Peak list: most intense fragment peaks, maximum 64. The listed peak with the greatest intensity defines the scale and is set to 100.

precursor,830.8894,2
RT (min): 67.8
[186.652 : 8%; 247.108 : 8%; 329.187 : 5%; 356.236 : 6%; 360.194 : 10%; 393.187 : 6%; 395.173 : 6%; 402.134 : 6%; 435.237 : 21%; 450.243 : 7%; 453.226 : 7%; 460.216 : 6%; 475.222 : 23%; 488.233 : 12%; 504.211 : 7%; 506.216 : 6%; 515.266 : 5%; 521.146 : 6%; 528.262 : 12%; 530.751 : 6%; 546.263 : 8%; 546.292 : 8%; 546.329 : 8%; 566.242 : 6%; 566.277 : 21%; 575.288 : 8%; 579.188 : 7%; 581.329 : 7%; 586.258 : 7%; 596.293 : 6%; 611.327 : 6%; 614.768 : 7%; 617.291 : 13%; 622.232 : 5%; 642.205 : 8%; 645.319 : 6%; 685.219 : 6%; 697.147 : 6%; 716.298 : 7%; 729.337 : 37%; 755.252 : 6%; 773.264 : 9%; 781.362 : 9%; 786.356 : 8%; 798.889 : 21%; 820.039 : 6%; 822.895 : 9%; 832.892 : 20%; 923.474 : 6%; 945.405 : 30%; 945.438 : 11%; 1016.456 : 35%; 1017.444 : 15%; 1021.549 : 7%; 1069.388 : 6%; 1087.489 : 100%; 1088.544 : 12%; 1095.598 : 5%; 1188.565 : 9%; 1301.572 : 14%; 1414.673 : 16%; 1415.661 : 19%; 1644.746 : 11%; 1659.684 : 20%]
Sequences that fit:
1. VM[+15.9949]IDVAASEYMPYR	99%
Modified residues: oxidation on M2
Precursor mass error: +0.4 ppm
Bonds covered: 10 of 13
Measured neutral mass: 1659.764 Da
Residues the ladder does not order: S8-E9, P12-R14
Labelled peaks:
[186.652 : 8% "?"; 247.108 : 8% "b2"; 329.187 : 5% "?"; 356.236 : 6% "?"; 360.194 : 10% "b3"; 393.187 : 6% "?"; 395.173 : 6% "?"; 402.134 : 6% "?"; 435.237 : 21% "y3"; 450.243 : 7% "?"; 453.226 : 7% "?"; 460.216 : 6% "?"; 475.222 : 23% "b4"; 488.233 : 12% "?"; 504.211 : 7% "?"; 506.216 : 6% "?"; 515.266 : 5% "?"; 521.146 : 6% "?"; 528.262 : 12% "?"; 530.751 : 6% "?"; 546.263 : 8% "?"; 546.292 : 8% "?"; 546.329 : 8% "?"; 566.242 : 6% "?"; 566.277 : 21% "y4"; 575.288 : 8% "?"; 579.188 : 7% "?"; 581.329 : 7% "b6-CH4SO"; 586.258 : 7% "?"; 596.293 : 6% "?"; 611.327 : 6% "?"; 614.768 : 7% "?"; 617.291 : 13% "?"; 622.232 : 5% "?"; 642.205 : 8% "?"; 645.319 : 6% "b6"; 685.219 : 6% "?"; 697.147 : 6% "?"; 716.298 : 7% "?"; 729.337 : 37% "y5"; 755.252 : 6% "?"; 773.264 : 9% "?"; 781.362 : 9% "y13++"; 786.356 : 8% "?"; 798.889 : 21% "precursor-CH4SO++"; 820.039 : 6% "?"; 822.895 : 9% "?"; 832.892 : 20% "?"; 923.474 : 6% "?"; 945.405 : 30% "y7"; 945.438 : 11% "?"; 1016.456 : 35% "y8"; 1017.444 : 15% "?"; 1021.549 : 7% "?"; 1069.388 : 6% "?"; 1087.489 : 100% "y9"; 1088.544 : 12% "?"; 1095.598 : 5% "?"; 1188.565 : 9% "?"; 1301.572 : 14% "y11"; 1414.673 : 16% "y12"; 1415.661 : 19% "?"; 1644.746 : 11% "?"; 1659.684 : 20% "?"]

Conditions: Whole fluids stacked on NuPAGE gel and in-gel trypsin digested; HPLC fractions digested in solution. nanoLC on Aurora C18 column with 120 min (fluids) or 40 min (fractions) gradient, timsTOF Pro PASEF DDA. The enzyme used for digestion was trypsin. For these measurements the instrument was timsTOF Pro.